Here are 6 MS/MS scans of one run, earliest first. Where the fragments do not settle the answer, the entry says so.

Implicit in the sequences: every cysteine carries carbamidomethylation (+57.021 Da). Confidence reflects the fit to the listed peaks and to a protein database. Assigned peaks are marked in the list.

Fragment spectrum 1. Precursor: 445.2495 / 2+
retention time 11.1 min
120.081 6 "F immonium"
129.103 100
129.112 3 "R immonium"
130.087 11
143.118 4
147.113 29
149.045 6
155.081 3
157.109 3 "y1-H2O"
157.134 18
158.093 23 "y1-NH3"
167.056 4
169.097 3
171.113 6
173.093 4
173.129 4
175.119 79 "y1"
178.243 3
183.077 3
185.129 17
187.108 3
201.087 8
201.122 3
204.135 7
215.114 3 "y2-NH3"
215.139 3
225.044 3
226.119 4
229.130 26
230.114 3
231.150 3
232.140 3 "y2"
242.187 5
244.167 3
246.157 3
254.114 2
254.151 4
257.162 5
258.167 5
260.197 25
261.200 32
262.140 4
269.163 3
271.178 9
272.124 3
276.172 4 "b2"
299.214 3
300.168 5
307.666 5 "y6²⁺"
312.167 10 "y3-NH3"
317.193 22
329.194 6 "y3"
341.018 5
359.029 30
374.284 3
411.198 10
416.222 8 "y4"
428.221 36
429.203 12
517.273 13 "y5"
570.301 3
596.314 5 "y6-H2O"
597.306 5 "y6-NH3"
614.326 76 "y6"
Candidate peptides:
- FKPTSPGR | 95%
Formula: C40H64N12O11
Calculated mass: 888.4818 Da
Bond coverage: 6 of 7
Species: Moorella thermoacetica

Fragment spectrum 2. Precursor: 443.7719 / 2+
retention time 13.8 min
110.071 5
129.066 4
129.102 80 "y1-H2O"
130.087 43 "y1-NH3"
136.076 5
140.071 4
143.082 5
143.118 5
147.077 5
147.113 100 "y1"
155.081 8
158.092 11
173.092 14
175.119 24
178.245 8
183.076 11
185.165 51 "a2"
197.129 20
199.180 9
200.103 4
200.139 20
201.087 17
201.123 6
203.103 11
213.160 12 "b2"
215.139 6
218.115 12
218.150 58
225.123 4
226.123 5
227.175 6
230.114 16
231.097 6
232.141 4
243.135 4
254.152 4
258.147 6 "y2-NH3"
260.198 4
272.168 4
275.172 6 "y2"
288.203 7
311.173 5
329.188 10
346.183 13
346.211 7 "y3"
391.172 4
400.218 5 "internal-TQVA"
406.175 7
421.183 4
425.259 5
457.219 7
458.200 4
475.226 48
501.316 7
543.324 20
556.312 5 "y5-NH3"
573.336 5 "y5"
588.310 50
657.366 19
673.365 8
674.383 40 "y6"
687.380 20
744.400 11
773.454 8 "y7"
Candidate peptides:
- LVTQVAQK | 90%
Formula: C39H71N11O12
Calculated mass: 885.5284 Da
Bond coverage: 6 of 7
Another precursor seems to contribute: EAVIENGR [z=2] - y1 = 175.119, b2 = 201.087, y2 = 232.141, y3 = 346.183, y4 = 475.226, y5 = 588.310, y6 = 687.380

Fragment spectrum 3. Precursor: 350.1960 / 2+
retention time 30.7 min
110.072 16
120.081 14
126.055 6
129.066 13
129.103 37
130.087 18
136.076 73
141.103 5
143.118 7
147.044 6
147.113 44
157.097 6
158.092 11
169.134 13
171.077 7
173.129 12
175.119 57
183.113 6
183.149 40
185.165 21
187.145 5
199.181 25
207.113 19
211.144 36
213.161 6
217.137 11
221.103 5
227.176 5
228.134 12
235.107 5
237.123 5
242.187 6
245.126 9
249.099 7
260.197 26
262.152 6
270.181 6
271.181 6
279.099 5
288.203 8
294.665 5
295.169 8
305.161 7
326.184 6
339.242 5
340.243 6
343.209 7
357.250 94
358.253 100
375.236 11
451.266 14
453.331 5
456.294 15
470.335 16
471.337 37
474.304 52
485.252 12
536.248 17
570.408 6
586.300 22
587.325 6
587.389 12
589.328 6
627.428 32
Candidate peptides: unknown

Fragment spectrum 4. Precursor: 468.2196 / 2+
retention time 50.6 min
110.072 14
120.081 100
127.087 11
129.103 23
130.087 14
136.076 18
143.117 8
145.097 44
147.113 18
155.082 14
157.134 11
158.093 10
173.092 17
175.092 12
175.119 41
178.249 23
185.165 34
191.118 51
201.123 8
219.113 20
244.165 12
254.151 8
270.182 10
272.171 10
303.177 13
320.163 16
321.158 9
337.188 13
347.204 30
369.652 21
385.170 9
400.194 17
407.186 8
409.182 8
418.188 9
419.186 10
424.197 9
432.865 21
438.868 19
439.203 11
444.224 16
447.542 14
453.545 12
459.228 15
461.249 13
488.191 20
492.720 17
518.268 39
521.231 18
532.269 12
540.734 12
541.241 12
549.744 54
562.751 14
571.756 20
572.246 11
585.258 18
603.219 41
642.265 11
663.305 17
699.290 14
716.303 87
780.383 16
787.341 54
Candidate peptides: unidentified

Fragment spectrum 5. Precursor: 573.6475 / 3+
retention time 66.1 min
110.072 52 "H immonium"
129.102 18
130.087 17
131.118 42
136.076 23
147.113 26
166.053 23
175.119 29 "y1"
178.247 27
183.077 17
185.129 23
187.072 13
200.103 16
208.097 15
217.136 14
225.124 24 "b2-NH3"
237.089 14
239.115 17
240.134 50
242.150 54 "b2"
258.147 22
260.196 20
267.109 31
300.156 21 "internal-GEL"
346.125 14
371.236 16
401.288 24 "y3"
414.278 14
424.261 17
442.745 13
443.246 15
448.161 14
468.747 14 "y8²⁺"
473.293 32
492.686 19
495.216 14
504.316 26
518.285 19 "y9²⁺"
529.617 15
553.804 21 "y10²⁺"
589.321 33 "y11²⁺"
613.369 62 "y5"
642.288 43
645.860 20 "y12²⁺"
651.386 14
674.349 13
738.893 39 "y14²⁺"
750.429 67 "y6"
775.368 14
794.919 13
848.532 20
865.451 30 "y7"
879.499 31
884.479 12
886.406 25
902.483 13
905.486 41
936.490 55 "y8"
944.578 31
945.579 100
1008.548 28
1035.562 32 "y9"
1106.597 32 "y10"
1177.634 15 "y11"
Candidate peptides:
- LQGELAAVADHPDILR picked at isotope +1 | 90%
Formula: C75H124N22O24
Calculated mass: 1716.9159 Da
Bond coverage: 11 of 15
Another precursor seems to contribute: HEVEFPFLK [z=2] - y1 = 147.113, y2 = 260.196, b2 = 267.109, y4 = 504.316, b5 = 642.288, y5 = 651.386, y7 = 879.499, b7 = 886.406, y8 = 1008.548

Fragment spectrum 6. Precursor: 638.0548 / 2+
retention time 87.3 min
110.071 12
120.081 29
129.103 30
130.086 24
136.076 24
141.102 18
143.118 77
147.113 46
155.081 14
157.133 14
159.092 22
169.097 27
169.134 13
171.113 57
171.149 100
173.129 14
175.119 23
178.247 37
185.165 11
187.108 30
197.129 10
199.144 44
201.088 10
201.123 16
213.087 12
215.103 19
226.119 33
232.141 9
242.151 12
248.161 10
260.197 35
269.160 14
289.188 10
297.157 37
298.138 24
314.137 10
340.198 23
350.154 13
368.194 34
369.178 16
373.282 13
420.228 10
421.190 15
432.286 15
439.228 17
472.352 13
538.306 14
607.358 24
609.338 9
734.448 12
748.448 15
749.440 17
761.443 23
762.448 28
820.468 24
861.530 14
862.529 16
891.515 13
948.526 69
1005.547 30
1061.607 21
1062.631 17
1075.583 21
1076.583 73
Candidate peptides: unknown

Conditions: Sample source (organism): Moorella thermoacetica ATCC 39073. Recorded for this sample: strain: ATCC 39073. The protease used was trypsin. Instrument: Orbitrap Fusion Lumos, HCD.